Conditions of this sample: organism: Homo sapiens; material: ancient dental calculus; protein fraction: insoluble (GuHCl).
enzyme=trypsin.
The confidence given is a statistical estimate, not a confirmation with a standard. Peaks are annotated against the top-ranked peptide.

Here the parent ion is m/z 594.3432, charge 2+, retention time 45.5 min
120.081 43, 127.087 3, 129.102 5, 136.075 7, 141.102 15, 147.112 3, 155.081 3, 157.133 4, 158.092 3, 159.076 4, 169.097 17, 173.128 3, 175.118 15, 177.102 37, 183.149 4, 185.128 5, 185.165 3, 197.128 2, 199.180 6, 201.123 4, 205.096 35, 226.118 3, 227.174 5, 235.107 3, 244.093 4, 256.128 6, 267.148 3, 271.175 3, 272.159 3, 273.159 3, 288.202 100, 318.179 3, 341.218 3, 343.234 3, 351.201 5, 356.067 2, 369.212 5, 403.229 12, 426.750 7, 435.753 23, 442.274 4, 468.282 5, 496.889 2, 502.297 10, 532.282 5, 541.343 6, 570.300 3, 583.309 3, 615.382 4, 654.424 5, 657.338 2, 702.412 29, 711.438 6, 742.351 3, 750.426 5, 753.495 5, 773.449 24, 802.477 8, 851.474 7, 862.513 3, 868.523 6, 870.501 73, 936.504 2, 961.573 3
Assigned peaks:
175.12: y(1) +R
288.20: y(2) +L
403.23: y(3) +D
502.30: y(4) +V
615.38: y(5) +L
702.41: y(6) +S
773.45: y(7) +A
870.50: y(8) +P
435.75: y(8)^2+
205.10: b(2) +GF
318.18: b(3) +L
158.09: y(1)-NH3
271.18: y(2)-NH3
426.75: y(8)-H2O^2+
177.10: a(2)
141.10: internal-PA-CO
159.08: internal-AS
169.10: internal-PA
173.13: internal-SL-CO
201.12: internal-SL
256.13: internal-PAS
272.16: internal-ASL
369.21: internal-LPAS
468.28: internal-PASLV
583.31: internal-PASLVD
120.08: immonium F
Peptide candidates:
1) GFLPASLVDLR - high, 99%
PTMs: none
Calculated mass: 1186.6710 Da
Error: +0.7 ppm
Matched intensity: 76%